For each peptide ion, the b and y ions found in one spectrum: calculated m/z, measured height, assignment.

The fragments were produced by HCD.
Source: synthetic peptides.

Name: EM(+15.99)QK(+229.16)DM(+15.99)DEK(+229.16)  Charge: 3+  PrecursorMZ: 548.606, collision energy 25
277.085 9 b2
310.676 2 y3^2+
376.276 37 y1
381.704 6 b4^2+
384.194 15 y4^2+
405.144 3 b3
439.218 6 b5^2+
441.707 9 y5^2+
505.318 36 y2
512.736 6 b6^2+
570.249 5 b7^2+
620.345 100 y3
634.770 3 b8^2+
684.366 41 y7^2+
762.402 2 b4
767.381 13 y4
877.429 2 b5
882.408 19 y5

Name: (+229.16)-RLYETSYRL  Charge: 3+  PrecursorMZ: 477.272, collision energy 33
132.102 22 y1
193.639 43 b1^2+
250.181 12 b2^2+
269.653 4 y4^2+
288.203 12 y2
320.177 8 y5^2+
331.713 12 b3^2+
386.271 6 b1
396.234 69 b4^2+
446.758 24 b5^2+
451.266 33 y3
490.274 100 b6^2+
538.298 68 y4
571.806 44 b7^2+
639.346 84 y5
768.389 28 y6
931.452 10 y7
979.541 4 b6
1044.536 4 y8

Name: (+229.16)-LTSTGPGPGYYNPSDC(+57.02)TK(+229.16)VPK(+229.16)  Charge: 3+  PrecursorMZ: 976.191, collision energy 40
343.254 30 b1
376.276 16 y1
444.302 21 b2
465.331 3 y4^2+
473.328 100 y2
515.855 3 y5^2+
531.334 20 b3
572.397 12 y3
595.870 16 y6^2+
632.382 21 b4
653.384 4 y7^2+
689.403 39 b5
696.900 2 y8^2+
745.426 17 y9^2+
786.456 2 b6
802.448 4 y10^2+
843.477 32 b7
883.979 2 y11^2+
929.655 4 y4
940.530 1 b8
997.552 16 b9
1030.703 3 y5
1042.548 2 y14^2+
1119.585 1 y16^2+
1160.615 9 b10
1178.088 2 b18^2+
1190.733 4 y6
1305.760 2 y7
1323.678 3 b11
1392.792 2 y8
1437.721 5 b12
1489.845 6 y9